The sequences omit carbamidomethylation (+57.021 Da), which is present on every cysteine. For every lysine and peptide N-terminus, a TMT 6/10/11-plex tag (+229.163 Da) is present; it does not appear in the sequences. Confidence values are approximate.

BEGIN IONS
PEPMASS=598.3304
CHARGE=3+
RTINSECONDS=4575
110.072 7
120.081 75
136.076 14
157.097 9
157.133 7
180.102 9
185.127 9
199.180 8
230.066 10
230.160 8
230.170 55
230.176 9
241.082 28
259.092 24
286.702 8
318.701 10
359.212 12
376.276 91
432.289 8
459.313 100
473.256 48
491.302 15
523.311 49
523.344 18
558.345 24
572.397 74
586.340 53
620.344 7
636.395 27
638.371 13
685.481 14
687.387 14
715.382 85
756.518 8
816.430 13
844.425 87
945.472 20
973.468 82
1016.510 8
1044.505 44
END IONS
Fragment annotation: y1 at 376.276, y2 at 523.311, y3 at 636.395, y3²⁺ at 318.701, b1 at 359.212, b2 at 473.256, b3 at 586.340, b4 at 715.382, b5 at 844.425, b6 at 973.468, b7 at 1044.505, y2-CH4SO at 459.313, y3-CH4SO at 572.397, y3-CH4SO²⁺ at 286.702, y4-CH4SO at 685.481, y5-CH4SO at 756.518, a3 at 558.345, a4 at 687.387, a5 at 816.430, a6 at 945.472, a7 at 1016.510, int. AI-CO at 157.133, int. AI at 185.127, int. EE-H2O at 241.082, int. EE at 259.092, intact tag at 230.170
Call: ENLEEEAIIM[Oxidation]K
Posterior probability: 0.99
Calculated monoisotopic mass: 1791.9694 Da
Explained intensity: 83%
Backbone bonds with an ion: 10 of 10
Protein: NADH dehydrogenase [ubiquinone] 1 alpha subcomplex subunit 13 (NDUFA13, Q9P0J0)
Position in protein: 89-99
Order taken from the database: none

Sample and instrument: The biological material was derived from Homo sapiens. Conditions of this sample: run type: fraction series; material: cells; fraction: 1. Protein cleavage by trypsin. The instrument was Q Exactive HF, and the fragmentation method was HCD.